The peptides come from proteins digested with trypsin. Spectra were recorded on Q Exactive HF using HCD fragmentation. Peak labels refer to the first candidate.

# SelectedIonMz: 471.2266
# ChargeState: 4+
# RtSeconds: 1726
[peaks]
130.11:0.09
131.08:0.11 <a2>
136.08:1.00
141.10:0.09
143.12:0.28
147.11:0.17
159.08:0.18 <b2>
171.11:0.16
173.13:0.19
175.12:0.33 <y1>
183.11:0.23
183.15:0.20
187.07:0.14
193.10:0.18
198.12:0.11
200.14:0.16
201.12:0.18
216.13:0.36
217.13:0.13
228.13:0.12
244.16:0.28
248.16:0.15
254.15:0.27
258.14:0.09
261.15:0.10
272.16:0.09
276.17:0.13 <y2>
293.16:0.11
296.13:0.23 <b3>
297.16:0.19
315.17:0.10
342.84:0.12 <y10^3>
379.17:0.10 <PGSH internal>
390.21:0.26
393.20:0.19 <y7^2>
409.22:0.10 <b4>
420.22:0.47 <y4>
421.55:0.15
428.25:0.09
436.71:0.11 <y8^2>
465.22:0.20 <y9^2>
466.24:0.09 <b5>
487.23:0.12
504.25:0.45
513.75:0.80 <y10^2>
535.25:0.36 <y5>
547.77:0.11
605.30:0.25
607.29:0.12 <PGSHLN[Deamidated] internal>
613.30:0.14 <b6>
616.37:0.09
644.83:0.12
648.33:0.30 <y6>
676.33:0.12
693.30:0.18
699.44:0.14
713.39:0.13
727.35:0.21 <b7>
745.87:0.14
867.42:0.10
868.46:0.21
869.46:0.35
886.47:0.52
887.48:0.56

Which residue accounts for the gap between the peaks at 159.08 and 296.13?
Observed difference: 137.05. Matching residue: histidine (H). Residue mass: 137.06.

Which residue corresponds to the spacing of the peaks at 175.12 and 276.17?
That is a gap of 101.05, so it matches threonine (T) (residue mass 101.05).

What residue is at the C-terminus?
That is arginine (R).

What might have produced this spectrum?
TGHIGFNEPGSHLN[Deamidated]SGTR - 99%

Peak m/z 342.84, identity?
m/z 342.84: y10^3, the last 10 residues (PGSHLNSGTR), charge 3+.

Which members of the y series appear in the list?
y1, y2, y4, y5, y6, y7, y8, y9 and y10.

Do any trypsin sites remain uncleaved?
Missed cleavages: none.